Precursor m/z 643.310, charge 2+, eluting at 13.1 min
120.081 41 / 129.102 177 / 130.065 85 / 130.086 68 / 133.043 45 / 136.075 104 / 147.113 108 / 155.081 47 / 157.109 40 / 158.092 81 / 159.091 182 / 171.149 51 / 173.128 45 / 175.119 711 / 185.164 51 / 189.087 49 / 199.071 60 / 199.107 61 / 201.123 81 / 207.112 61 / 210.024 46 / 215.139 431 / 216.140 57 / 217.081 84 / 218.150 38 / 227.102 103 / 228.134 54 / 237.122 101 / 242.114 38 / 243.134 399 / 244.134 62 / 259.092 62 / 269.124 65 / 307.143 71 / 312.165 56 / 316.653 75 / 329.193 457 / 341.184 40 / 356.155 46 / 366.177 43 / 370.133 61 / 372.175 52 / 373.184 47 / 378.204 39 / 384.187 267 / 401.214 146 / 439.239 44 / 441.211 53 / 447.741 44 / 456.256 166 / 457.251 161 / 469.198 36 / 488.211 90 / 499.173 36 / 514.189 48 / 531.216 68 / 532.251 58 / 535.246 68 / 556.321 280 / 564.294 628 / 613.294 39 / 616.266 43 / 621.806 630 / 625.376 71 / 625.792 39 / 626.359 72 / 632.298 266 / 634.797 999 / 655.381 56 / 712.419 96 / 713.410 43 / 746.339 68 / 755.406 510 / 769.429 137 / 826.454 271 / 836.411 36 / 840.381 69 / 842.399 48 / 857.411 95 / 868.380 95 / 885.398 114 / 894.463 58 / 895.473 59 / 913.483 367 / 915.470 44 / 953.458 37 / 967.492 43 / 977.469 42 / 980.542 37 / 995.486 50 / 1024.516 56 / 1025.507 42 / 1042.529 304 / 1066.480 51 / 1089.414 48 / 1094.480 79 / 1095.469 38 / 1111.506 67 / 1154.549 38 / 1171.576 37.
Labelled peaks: 634.797 p-NH3++, 175.119 y1, 564.294 y10++, 755.406 y7, 384.187 y3-NH3, 456.256 y8++, 401.214 y3, 885.398 b8, 868.380 b8-NH3, 857.411 a8, 158.092 y1-NH3, 1094.480 b10-NH3, 531.216 b4, 1111.506 b10, 514.189 b4-NH3, 373.184 int SER, 447.741 y8-NH3++, 157.109 y1-H2O, 378.204 y7++, 242.114 int PSG
Shortlist:
- [Carbamyl]-DSERPSGIPER, 45%
Measured neutral mass: 1284.605 Da

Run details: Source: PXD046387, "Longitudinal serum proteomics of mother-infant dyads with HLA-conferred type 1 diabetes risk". Material from Homo sapiens was analysed. The sample: material: serum; clinical group: HLA-conferred type 1 diabetes risk; time: time of delivery. Proteins were proteolysed with trypsin. The peptide ions were fragmented by HCD; the mass spectrometer was Q Exactive HF.